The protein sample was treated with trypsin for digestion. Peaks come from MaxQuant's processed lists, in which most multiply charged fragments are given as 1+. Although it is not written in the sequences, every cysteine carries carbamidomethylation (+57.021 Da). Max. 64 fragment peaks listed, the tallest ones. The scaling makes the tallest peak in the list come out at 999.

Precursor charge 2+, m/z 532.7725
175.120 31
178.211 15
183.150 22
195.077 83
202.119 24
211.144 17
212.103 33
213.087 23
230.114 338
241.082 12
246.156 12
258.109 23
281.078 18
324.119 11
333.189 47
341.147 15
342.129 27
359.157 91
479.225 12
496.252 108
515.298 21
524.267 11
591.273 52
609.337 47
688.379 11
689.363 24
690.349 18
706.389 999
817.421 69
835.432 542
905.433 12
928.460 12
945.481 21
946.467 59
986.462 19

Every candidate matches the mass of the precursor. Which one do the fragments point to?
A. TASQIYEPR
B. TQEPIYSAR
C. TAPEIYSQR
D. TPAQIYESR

Chosen: B (TQEPIYSAR). In terms of matched b and y ions, the counts are 1 for A, 9 for B, 1 for C and 1 for D.

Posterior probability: 99%
Marked peaks: 706.389 [y6] | 835.432 [y7] | 230.114 [b2] | 496.252 [y4] | 359.157 [b3] | 817.421 [y7-18] | 946.467 [y8-17] | 333.189 [y3] | 609.337 [y5] | 212.103 [b2-18] | 175.120 [y1] | 342.129 [b3-17] | 202.119 [a2] | 689.363 [y6-17] | 258.109 [internal QE] | 213.087 [b2-17] | 183.150 [internal PI-28] | 945.481 [y8-18] | 211.144 [internal PI] | 341.147 [b3-18] | 246.156 [y2] | 479.225 [y4-17] | 688.379 [y6-18]